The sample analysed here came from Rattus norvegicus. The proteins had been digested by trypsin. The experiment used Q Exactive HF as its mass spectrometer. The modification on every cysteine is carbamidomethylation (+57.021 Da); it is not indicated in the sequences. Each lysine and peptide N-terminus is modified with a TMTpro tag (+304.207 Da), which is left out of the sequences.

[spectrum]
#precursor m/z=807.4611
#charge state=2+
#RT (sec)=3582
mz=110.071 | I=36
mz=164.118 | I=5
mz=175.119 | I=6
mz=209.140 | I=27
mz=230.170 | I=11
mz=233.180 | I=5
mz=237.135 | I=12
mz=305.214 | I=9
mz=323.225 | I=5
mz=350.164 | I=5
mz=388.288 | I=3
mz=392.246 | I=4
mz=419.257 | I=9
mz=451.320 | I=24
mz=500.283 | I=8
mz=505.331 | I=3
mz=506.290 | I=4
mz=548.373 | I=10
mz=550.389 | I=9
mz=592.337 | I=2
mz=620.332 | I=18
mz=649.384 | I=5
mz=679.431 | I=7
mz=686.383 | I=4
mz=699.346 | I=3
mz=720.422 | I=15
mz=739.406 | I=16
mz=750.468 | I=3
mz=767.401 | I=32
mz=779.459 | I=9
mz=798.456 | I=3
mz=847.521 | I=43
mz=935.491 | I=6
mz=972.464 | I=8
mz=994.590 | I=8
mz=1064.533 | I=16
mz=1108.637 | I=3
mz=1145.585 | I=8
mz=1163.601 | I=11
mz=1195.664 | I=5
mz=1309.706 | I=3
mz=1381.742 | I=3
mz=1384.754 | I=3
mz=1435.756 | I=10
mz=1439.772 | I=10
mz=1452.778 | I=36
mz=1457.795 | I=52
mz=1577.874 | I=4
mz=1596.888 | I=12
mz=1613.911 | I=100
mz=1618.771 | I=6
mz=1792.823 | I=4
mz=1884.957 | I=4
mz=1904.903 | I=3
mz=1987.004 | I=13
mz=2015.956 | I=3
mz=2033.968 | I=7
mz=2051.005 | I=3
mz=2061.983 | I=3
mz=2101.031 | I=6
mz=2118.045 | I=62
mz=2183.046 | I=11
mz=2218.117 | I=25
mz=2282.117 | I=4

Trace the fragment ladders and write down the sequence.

In neutral form, the 2+ precursor at m/z 807.4611 has a mass of 1612.908 Da.

The y series goes from the C-terminus, and its starting value is water plus a proton (19.018):
y1 451.320: +432.302 = K(+304.21)
y2 550.389: +99.069 = V
y3 679.431: +129.042 = E
y4 750.468: +71.037 = A
y5 847.521: +97.053 = P
y6 994.590: +147.069 = F
y7 1108.637: +114.047 = N
y8 1195.664: +87.027 = S
MH+ minus the last y ion: 418.25 = N with the terminal +304.21

The b ladder begins at 1.007 (a proton) and is read from the N-terminus:
b1 419.257: +418.250 = N with the terminal +304.21
b2 506.290: +87.033 = S
b3 620.332: +114.042 = N
b4 767.401: +147.069 = F
b6 935.491: +168.090 = a gap that fits A + P (order open)
b7 1064.533: +129.042 = E
b8 1163.601: +99.068 = V
Delta mass, final b ion to full peptide (MH+ minus water): 432.30 = K(+304.21)

With a calculated mass of 1612.907 Da, NSNFPAEVK is the matched peptide.

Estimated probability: 0.99
Peaks accounted for:
cleaved tag	305.214
b(1)	419.257
y(1)	451.320
b(2)	506.290
y(2)	550.389
a(3)	592.337
b(3)	620.332
y(3)	679.431
a(4)	739.406
y(4)	750.468
b(4)	767.401
precursor-H2O++	798.456
y(5)	847.521
b(6)	935.491
y(6)	994.590
b(7)	1064.533
y(7)	1108.637
b(8)-H2O	1145.585
b(8)	1163.601
y(8)	1195.664
precursor	1613.911